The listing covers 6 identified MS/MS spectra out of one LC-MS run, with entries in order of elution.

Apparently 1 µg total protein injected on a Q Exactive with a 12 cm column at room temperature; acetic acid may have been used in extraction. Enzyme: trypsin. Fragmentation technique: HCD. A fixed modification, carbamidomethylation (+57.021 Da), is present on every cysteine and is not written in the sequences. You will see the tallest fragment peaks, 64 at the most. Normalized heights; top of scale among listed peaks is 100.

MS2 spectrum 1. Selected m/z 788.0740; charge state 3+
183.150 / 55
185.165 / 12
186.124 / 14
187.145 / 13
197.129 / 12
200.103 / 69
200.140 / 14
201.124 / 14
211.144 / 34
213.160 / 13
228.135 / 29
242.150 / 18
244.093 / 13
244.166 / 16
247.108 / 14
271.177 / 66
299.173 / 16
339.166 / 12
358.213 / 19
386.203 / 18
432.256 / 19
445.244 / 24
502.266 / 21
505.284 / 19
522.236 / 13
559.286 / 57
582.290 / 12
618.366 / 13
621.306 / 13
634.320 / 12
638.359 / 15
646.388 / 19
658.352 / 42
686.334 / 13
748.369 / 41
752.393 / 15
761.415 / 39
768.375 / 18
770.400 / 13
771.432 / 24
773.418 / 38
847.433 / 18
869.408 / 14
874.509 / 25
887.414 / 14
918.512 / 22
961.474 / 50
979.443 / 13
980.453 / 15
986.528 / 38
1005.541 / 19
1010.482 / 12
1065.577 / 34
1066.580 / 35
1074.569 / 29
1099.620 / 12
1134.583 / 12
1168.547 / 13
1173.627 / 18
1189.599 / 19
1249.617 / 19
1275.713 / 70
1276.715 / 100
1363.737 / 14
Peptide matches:
1. GEGGISVTYDPIVLNVNNMELK, probability 90%
Theoretical neutral mass: 2361.1886 Da
Error: +4.9 ppm
Cleavages seen: 8 of 21
Order not fixed by the main ion series: G1-G3, G4-D10, P11-I12, N18-K22
Peak identities:
183.150 / 55 <unassigned>
185.165 / 12 <unassigned>
186.124 / 14 <unassigned>
187.145 / 13 <unassigned>
197.129 / 12 <unassigned>
200.103 / 69 <unassigned>
200.140 / 14 <unassigned>
201.124 / 14 <unassigned>
211.144 / 34 <unassigned>
213.160 / 13 <unassigned>
228.135 / 29 <unassigned>
242.150 / 18 <unassigned>
244.093 / 13 <b3>
244.166 / 16 <unassigned>
247.108 / 14 <unassigned>
271.177 / 66 <unassigned>
299.173 / 16 <unassigned>
339.166 / 12 <unassigned>
358.213 / 19 <unassigned>
386.203 / 18 <unassigned>
432.256 / 19 <unassigned>
445.244 / 24 <unassigned>
502.266 / 21 <y4-H2O>
505.284 / 19 <unassigned>
522.236 / 13 <unassigned>
559.286 / 57 <unassigned>
582.290 / 12 <b7-H2O>
618.366 / 13 <unassigned>
621.306 / 13 <unassigned>
634.320 / 12 <y5>
638.359 / 15 <unassigned>
646.388 / 19 <unassigned>
658.352 / 42 <unassigned>
686.334 / 13 <unassigned>
748.369 / 41 <y6>
752.393 / 15 <unassigned>
761.415 / 39 <unassigned>
768.375 / 18 <unassigned>
770.400 / 13 <unassigned>
771.432 / 24 <unassigned>
773.418 / 38 <unassigned>
847.433 / 18 <y7>
869.408 / 14 <unassigned>
874.509 / 25 <unassigned>
887.414 / 14 <unassigned>
918.512 / 22 <unassigned>
961.474 / 50 <y8>
979.443 / 13 <b10>
980.453 / 15 <b10 isotope>
986.528 / 38 <unassigned>
1005.541 / 19 <unassigned>
1010.482 / 12 <unassigned>
1065.577 / 34 <unassigned>
1066.580 / 35 <unassigned>
1074.569 / 29 <y9>
1099.620 / 12 <unassigned>
1134.583 / 12 <unassigned>
1168.547 / 13 <unassigned>
1173.627 / 18 <y10>
1189.599 / 19 <unassigned>
1249.617 / 19 <unassigned>
1275.713 / 70 <unassigned>
1276.715 / 100 <unassigned>
1363.737 / 14 <unassigned>

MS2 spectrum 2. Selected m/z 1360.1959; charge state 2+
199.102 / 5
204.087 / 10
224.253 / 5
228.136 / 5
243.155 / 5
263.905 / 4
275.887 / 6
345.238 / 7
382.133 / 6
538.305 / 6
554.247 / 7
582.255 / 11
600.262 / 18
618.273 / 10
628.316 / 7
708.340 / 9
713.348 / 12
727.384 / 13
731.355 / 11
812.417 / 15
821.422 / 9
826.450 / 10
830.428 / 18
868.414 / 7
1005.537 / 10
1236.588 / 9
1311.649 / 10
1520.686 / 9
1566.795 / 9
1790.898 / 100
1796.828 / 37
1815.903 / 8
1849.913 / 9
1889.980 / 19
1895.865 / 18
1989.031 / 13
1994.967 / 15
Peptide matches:
1. EGSGSSLIVVPQGSSLTDALLQSSVCK, probability 90%
Theoretical neutral mass: 2718.3746 Da
Error: +1.0 ppm
Cleavages seen: 7 of 26
Order not fixed by the main ion series: E1-L7, P11-D18, A19-L20, Q22-K27
Peak identities:
199.102 / 5 <unassigned>
204.087 / 10 <unassigned>
224.253 / 5 <unassigned>
228.136 / 5 <unassigned>
243.155 / 5 <unassigned>
263.905 / 4 <unassigned>
275.887 / 6 <unassigned>
345.238 / 7 <unassigned>
382.133 / 6 <unassigned>
538.305 / 6 <unassigned>
554.247 / 7 <unassigned>
582.255 / 11 <unassigned>
600.262 / 18 <b7-H2O>
618.273 / 10 <b7>
628.316 / 7 <unassigned>
708.340 / 9 <y6>
713.348 / 12 <b8-H2O>
727.384 / 13 <unassigned>
731.355 / 11 <b8>
812.417 / 15 <b9-H2O>
821.422 / 9 <y7>
826.450 / 10 <unassigned>
830.428 / 18 <b9>
868.414 / 7 <unassigned>
1005.537 / 10 <y9>
1236.588 / 9 <unassigned>
1311.649 / 10 <unassigned>
1520.686 / 9 <unassigned>
1566.795 / 9 <unassigned>
1790.898 / 100 <y17>
1796.828 / 37 <unassigned>
1815.903 / 8 <unassigned>
1849.913 / 9 <unassigned>
1889.980 / 19 <y18>
1895.865 / 18 <unassigned>
1989.031 / 13 <y19>
1994.967 / 15 <unassigned>

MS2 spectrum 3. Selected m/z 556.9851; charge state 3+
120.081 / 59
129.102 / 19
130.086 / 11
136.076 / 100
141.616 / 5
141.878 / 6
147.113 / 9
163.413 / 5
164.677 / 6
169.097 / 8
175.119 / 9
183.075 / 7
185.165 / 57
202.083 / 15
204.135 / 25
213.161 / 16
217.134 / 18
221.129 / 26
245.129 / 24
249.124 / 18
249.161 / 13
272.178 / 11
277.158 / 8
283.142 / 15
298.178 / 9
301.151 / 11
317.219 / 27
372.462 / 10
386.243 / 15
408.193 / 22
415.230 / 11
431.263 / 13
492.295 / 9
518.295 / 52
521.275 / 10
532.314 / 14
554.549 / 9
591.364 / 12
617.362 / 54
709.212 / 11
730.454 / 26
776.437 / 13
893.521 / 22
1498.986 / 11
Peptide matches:
1. IVTFAPFYLVSNLGK, probability 99%
Theoretical neutral mass: 1667.9287 Da
Error: +2.9 ppm
Cleavages seen: 10 of 14
Order not fixed by the main ion series: I1-V2, T3-A5, P6-F7
Peak identities:
120.081 / 59 <imm. F>
129.102 / 19 <y1-H2O>
130.086 / 11 <y1-NH3>
136.076 / 100 <imm. Y>
141.616 / 5 <unassigned>
141.878 / 6 <unassigned>
147.113 / 9 <y1>
163.413 / 5 <unassigned>
164.677 / 6 <unassigned>
169.097 / 8 <internal AP>
175.119 / 9 <unassigned>
183.075 / 7 <unassigned>
185.165 / 57 <a2>
202.083 / 15 <internal SN>
204.135 / 25 <y2>
213.161 / 16 <b2>
217.134 / 18 <internal PF-CO>
221.129 / 26 <internal TF-CO>
245.129 / 24 <internal PF>
249.124 / 18 <internal TF>
249.161 / 13 <internal YL-CO>
272.178 / 11 <unassigned>
277.158 / 8 <internal YL>
283.142 / 15 <internal VSN-H2O>
298.178 / 9 <unassigned>
301.151 / 11 <internal VSN>
317.219 / 27 <y3>
372.462 / 10 <unassigned>
386.243 / 15 <unassigned>
408.193 / 22 <internal PFY>
415.230 / 11 <unassigned>
431.263 / 13 <y4>
492.295 / 9 <unassigned>
518.295 / 52 <y5>
521.275 / 10 <internal PFYL>
532.314 / 14 <b5>
554.549 / 9 <unassigned>
591.364 / 12 <unassigned>
617.362 / 54 <y6>
709.212 / 11 <unassigned>
730.454 / 26 <y7>
776.437 / 13 <b7>
893.521 / 22 <unassigned>
1498.986 / 11 <unassigned>

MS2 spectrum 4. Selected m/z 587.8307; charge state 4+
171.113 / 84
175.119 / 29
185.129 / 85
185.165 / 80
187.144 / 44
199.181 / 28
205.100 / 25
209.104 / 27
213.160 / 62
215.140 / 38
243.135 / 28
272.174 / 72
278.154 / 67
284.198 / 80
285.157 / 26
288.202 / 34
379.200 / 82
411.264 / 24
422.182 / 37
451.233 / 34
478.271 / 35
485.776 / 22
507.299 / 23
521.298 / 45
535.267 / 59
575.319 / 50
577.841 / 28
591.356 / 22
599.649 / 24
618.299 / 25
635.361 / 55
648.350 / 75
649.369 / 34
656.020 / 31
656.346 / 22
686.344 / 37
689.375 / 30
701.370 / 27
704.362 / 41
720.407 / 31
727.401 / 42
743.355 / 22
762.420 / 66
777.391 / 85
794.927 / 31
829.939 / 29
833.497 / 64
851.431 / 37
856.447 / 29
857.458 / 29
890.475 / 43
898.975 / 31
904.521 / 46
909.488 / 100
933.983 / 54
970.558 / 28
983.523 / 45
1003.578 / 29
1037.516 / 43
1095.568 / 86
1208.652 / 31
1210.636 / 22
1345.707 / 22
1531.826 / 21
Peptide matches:
1. VALVVAHELAHLWFGNLVTMK, probability 99%
Theoretical neutral mass: 2347.2875 Da
Error: +2.6 ppm
Cleavages seen: 14 of 20
Order not fixed by the main ion series: V1-A2, A6-H7, E8-A10, G15-N16, M20-K21
Peak identities:
171.113 / 84 <b2>
175.119 / 29 <unassigned>
185.129 / 85 <unassigned>
185.165 / 80 <unassigned>
187.144 / 44 <unassigned>
199.181 / 28 <unassigned>
205.100 / 25 <unassigned>
209.104 / 27 <unassigned>
213.160 / 62 <unassigned>
215.140 / 38 <unassigned>
243.135 / 28 <unassigned>
272.174 / 72 <unassigned>
278.154 / 67 <y2>
284.198 / 80 <b3>
285.157 / 26 <internal GNL>
288.202 / 34 <unassigned>
379.200 / 82 <y3>
411.264 / 24 <unassigned>
422.182 / 37 <unassigned>
451.233 / 34 <internal AHEL>
478.271 / 35 <y4>
485.776 / 22 <unassigned>
507.299 / 23 <unassigned>
521.298 / 45 <unassigned>
535.267 / 59 <unassigned>
575.319 / 50 <unassigned>
577.841 / 28 <unassigned>
591.356 / 22 <y5>
599.649 / 24 <unassigned>
618.299 / 25 <unassigned>
635.361 / 55 <unassigned>
648.350 / 75 <unassigned>
649.369 / 34 <unassigned>
656.020 / 31 <y17+++>
656.346 / 22 <unassigned>
686.344 / 37 <unassigned>
689.375 / 30 <unassigned>
701.370 / 27 <unassigned>
704.362 / 41 <unassigned>
720.407 / 31 <b13++>
727.401 / 42 <unassigned>
743.355 / 22 <unassigned>
762.420 / 66 <y7>
777.391 / 85 <unassigned>
794.927 / 31 <unassigned>
829.939 / 29 <y14++>
833.497 / 64 <unassigned>
851.431 / 37 <unassigned>
856.447 / 29 <unassigned>
857.458 / 29 <unassigned>
890.475 / 43 <unassigned>
898.975 / 31 <unassigned>
904.521 / 46 <unassigned>
909.488 / 100 <y8>
933.983 / 54 <y16++>
970.558 / 28 <unassigned>
983.523 / 45 <y17++>
1003.578 / 29 <unassigned>
1037.516 / 43 <unassigned>
1095.568 / 86 <y9>
1208.652 / 31 <y10>
1210.636 / 22 <unassigned>
1345.707 / 22 <y11>
1531.826 / 21 <unassigned>

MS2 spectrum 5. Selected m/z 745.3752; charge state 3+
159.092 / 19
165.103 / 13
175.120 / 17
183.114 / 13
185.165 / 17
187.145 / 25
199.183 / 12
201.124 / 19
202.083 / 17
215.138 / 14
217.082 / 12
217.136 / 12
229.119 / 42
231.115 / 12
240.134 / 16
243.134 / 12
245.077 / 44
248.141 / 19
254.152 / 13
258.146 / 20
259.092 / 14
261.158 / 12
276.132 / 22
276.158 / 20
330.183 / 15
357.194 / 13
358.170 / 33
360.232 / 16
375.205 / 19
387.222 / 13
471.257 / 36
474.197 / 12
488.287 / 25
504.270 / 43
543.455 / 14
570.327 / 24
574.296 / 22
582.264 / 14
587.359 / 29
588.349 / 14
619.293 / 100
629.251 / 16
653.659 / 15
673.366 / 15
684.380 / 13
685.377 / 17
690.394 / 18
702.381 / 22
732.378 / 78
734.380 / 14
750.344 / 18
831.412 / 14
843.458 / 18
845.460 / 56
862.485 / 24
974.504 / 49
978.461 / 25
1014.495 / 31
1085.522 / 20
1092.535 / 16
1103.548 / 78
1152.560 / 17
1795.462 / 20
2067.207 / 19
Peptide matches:
1. QFVLVDESNVEELIDEVEK, probability 99%
Theoretical neutral mass: 2233.1002 Da
Error: +1.6 ppm
Cleavages seen: 12 of 18
Order not fixed by the main ion series: Q1-F2, E7-V10, E16-V17, E18-K19
Peak identities:
159.092 / 19 <unassigned>
165.103 / 13 <unassigned>
175.120 / 17 <unassigned>
183.114 / 13 <unassigned>
185.165 / 17 <unassigned>
187.145 / 25 <unassigned>
199.183 / 12 <unassigned>
201.124 / 19 <internal VE-CO>
202.083 / 17 <internal SN>
215.138 / 14 <internal EL-CO>
217.082 / 12 <internal ES>
217.136 / 12 <unassigned>
229.119 / 42 <internal VE>
231.115 / 12 <unassigned>
240.134 / 16 <unassigned>
243.134 / 12 <internal EL>
245.077 / 44 <internal DE>
248.141 / 19 <a2>
254.152 / 13 <unassigned>
258.146 / 20 <y2-H2O>
259.092 / 14 <internal EE>
261.158 / 12 <unassigned>
276.132 / 22 <b2>
276.158 / 20 <y2>
330.183 / 15 <unassigned>
357.194 / 13 <b3-H2O>
358.170 / 33 <unassigned>
360.232 / 16 <unassigned>
375.205 / 19 <b3>
387.222 / 13 <unassigned>
471.257 / 36 <b4-NH3>
474.197 / 12 <unassigned>
488.287 / 25 <b4>
504.270 / 43 <y4>
543.455 / 14 <unassigned>
570.327 / 24 <b5-NH3>
574.296 / 22 <unassigned>
582.264 / 14 <unassigned>
587.359 / 29 <b5>
588.349 / 14 <unassigned>
619.293 / 100 <y5>
629.251 / 16 <unassigned>
653.659 / 15 <unassigned>
673.366 / 15 <unassigned>
684.380 / 13 <unassigned>
685.377 / 17 <unassigned>
690.394 / 18 <unassigned>
702.381 / 22 <b6>
732.378 / 78 <y6>
734.380 / 14 <unassigned>
750.344 / 18 <unassigned>
831.412 / 14 <unassigned>
843.458 / 18 <unassigned>
845.460 / 56 <y7>
862.485 / 24 <unassigned>
974.504 / 49 <y8>
978.461 / 25 <unassigned>
1014.495 / 31 <b9-H2O>
1085.522 / 20 <unassigned>
1092.535 / 16 <unassigned>
1103.548 / 78 <y9>
1152.560 / 17 <unassigned>
1795.462 / 20 <unassigned>
2067.207 / 19 <unassigned>

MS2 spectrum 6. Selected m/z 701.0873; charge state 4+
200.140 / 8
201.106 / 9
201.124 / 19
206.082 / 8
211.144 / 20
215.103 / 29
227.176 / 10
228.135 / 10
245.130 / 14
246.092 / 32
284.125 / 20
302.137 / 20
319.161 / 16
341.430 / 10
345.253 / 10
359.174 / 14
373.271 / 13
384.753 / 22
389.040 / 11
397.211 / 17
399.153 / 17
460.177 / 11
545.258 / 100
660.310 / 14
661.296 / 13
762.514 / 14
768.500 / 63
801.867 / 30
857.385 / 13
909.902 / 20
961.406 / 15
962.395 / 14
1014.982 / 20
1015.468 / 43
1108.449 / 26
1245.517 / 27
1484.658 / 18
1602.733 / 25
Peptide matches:
1. DVSLMNLPLSEPFIHFDWDPEGDK, probability 90%
Theoretical neutral mass: 2800.3054 Da
Error: +5.2 ppm
Cleavages seen: 11 of 23
Order not fixed by the main ion series: D1-V2, L4-N6, P8-L9, S10-E11, P12-I14, D17-D19, P20-E21, G22-K24
Peak identities:
200.140 / 8 <internal NL-CO>
201.106 / 9 <unassigned>
201.124 / 19 <internal SL>
206.082 / 8 <unassigned>
211.144 / 20 <internal LP>
215.103 / 29 <b2>
227.176 / 10 <unassigned>
228.135 / 10 <internal NL>
245.130 / 14 <internal PF>
246.092 / 32 <internal MN>
284.125 / 20 <b3-H2O>
302.137 / 20 <b3>
319.161 / 16 <y3>
341.430 / 10 <unassigned>
345.253 / 10 <unassigned>
359.174 / 14 <internal LMN>
373.271 / 13 <unassigned>
384.753 / 22 <unassigned>
389.040 / 11 <unassigned>
397.211 / 17 <b4-H2O>
399.153 / 17 <internal DPEG>
460.177 / 11 <unassigned>
545.258 / 100 <y5>
660.310 / 14 <b6>
661.296 / 13 <unassigned>
762.514 / 14 <unassigned>
768.500 / 63 <unassigned>
801.867 / 30 <y13++>
857.385 / 13 <y14-H2O++>
909.902 / 20 <y15++>
961.406 / 15 <y8>
962.395 / 14 <unassigned>
1014.982 / 20 <y17++>
1015.468 / 43 <unassigned>
1108.449 / 26 <y9>
1245.517 / 27 <y10>
1484.658 / 18 <unassigned>
1602.733 / 25 <y13>